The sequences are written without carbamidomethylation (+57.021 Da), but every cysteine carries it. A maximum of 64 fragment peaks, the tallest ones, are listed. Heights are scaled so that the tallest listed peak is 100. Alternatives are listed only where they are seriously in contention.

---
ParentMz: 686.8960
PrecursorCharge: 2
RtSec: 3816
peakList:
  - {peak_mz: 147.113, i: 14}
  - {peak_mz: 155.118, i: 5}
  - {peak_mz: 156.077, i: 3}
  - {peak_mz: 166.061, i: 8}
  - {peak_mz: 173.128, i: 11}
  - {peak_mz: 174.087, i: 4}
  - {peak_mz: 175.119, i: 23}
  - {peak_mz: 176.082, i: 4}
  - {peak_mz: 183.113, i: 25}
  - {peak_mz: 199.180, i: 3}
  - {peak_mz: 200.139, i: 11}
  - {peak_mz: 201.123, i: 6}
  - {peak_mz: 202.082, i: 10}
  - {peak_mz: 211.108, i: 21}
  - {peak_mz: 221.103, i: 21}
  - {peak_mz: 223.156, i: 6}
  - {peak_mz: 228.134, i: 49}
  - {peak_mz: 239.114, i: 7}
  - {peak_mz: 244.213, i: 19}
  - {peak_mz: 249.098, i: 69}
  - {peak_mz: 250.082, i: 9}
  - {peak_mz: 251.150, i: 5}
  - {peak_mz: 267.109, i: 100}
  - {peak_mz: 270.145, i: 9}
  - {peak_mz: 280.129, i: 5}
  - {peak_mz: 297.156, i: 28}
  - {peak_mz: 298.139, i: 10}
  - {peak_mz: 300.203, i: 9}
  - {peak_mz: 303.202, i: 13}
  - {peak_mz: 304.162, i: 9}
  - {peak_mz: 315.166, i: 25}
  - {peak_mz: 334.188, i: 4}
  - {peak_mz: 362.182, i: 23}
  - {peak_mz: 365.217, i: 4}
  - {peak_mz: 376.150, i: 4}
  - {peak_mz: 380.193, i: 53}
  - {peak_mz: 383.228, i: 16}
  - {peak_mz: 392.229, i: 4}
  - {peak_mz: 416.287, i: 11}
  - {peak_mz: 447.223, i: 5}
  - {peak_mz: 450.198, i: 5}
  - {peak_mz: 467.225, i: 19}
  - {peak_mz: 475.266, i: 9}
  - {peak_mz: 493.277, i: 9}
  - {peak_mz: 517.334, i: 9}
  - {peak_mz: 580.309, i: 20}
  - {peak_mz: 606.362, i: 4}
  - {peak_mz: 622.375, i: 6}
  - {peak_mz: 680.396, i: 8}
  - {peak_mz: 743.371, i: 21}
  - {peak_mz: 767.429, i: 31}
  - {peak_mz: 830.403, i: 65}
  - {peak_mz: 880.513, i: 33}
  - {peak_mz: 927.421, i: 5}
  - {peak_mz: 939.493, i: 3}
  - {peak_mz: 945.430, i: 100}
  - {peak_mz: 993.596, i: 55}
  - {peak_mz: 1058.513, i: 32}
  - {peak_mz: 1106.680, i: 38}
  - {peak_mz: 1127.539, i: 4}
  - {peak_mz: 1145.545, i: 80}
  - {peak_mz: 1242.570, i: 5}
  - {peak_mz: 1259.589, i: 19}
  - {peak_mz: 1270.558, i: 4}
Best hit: EHILLSYTLGVK
ID confidence: confident
Other candidates: n/a
Formula: C64H105N15O18; Calculated monoisotopic mass: 1371.7762 Da; Explained intensity: 40%; Backbone bonds with an ion: 10 of 11; Measured neutral mass: 1371.777 Da
Peak assignments: 147.113 = y1; 239.114 = a2; 249.098 = b2-H2O; 267.109 = b2; 303.202 = y3; 362.182 = b3-H2O; 380.193 = b3; 416.287 = y4; 475.266 = b4-H2O; 493.277 = b4; 517.334 = y5; 606.362 = b5; 622.375 = y11^2+; 680.396 = y6; 767.429 = y7; 880.513 = y8; 939.493 = b8-H2O; 993.596 = y9; 1106.680 = y10
Likely interfering peptide: LNSLDSYLYER (2+), giving 175.119 = y1; 228.134 = b2; 304.162 = y2; 315.166 = b3; 467.225 = y3; 580.309 = y4; 743.371 = y5; 830.403 = y6; 945.430 = y7; 1058.513 = y8; 1145.545 = y9; 1259.589 = y10

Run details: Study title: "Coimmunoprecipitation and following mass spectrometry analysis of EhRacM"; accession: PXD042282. Species sampled: Entamoeba histolytica HM-1:IMSS. Recorded for this sample: strain: HM-1:IMSS; material: trophozoites; genotype: empty vector (pEhEx-HA mock); treatment: DSP crosslinking; medium: BIS medium; extract: anti-HA co-immunoprecipitation eluate. Digested with trypsin. Acquired on Orbitrap Fusion Lumos.